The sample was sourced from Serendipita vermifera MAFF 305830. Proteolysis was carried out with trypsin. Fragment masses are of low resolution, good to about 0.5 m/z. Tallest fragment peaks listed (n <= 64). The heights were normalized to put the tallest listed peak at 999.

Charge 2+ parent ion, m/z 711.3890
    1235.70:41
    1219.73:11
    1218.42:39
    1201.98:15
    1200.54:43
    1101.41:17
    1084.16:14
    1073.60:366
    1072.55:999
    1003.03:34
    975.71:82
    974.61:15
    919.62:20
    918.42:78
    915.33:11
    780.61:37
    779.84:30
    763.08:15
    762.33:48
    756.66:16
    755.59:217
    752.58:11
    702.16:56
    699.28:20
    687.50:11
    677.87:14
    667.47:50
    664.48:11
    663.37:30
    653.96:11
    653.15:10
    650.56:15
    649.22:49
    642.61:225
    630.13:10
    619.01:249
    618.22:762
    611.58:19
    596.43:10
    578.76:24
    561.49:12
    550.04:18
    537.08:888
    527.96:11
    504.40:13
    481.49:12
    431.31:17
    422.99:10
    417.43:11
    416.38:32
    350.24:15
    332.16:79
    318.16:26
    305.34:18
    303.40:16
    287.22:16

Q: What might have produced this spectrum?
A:
1. VSYPGYLPEIVGK | 99%

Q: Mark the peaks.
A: 332.16 b3-H2O; 416.38 y4; 417.43 y4 iso1; 537.08 y10 2+; 618.22 y11 2+; 642.61 y6; 649.22 b6-H2O; 667.47 b6; 755.59 y7; 756.66 y7 iso1; 762.33 b7-H2O; 780.61 b7; 975.71 y9; 1072.55 y10; 1073.60 y10 iso1; 1200.54 b11-H2O; 1235.70 y11

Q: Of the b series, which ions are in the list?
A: b6 and b7.

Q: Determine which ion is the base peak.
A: Peak m/z 1072.55 -> y10: the last 10 residues (PGYLPEIVGK), charge 1+.

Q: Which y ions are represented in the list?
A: y4, y6, y7, y9, y10 and y11.

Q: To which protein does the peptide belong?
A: GMC oxidoreductase (M408DRAFT_23834, A0A0C3B8J7), residues 206 to 218.